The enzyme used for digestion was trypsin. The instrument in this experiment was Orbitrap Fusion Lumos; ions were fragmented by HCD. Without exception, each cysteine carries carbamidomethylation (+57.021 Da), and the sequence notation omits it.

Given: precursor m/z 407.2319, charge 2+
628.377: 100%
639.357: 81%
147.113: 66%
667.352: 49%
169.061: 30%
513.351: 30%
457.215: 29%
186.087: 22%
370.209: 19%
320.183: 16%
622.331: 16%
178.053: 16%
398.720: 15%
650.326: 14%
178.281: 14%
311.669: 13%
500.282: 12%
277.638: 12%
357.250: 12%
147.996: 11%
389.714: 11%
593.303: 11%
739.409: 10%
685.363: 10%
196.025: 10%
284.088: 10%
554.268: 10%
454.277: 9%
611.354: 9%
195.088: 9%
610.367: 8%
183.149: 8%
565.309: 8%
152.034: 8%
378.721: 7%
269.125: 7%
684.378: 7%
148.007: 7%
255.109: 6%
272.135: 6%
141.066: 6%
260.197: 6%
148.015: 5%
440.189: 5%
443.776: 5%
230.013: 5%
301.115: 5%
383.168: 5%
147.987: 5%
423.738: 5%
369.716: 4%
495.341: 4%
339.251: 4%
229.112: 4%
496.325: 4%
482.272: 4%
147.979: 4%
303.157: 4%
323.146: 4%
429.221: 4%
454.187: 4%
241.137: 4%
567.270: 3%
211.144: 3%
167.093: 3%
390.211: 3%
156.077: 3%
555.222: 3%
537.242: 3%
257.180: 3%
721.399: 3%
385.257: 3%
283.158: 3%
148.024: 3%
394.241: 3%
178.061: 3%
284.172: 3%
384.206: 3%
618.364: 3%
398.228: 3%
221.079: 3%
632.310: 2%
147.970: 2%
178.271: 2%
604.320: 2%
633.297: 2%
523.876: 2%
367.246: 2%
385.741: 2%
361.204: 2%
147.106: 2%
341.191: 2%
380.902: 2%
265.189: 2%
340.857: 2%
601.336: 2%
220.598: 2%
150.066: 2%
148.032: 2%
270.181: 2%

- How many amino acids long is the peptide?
  It contains 7 residues.

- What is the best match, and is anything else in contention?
  * GQDRPIK, probability 0.99

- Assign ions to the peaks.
  147.113 y1, 260.197 y2, 357.250 y3, 513.351 y4, 257.180 y4++, 628.377 y5, 378.721 y6++, 186.087 b2, 301.115 b3, 457.215 b4, 229.112 b4++, 554.268 b5, 277.638 b5++, 667.352 b6, 495.341 y4-H2O, 496.325 y4-NH3, 610.367 y5-H2O, 611.354 y5-NH3, 739.409 y6-NH3, 369.716 y6-H2O++, 370.209 y6-NH3++, 169.061 b2-NH3, 284.088 b3-NH3, 440.189 b4-NH3, 220.598 b4-NH3++, 537.242 b5-NH3, 269.125 b5-NH3++, 650.326 b6-NH3, 429.221 a4, 639.357 a6, 398.228 precursor-H2O++, 398.720 precursor-NH3++, 183.149 PI-CO internal, 211.144 PI internal, 272.135 DR internal, 367.246 RPI internal, 482.272 DRPI internal

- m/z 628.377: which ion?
  Ion y5 is the peak at m/z 628.377: the last 5 residues (DRPIK), charge 1+.

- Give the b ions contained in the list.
  b2, b3, b4, b5 and b6.

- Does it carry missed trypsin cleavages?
  Missed sites: 0.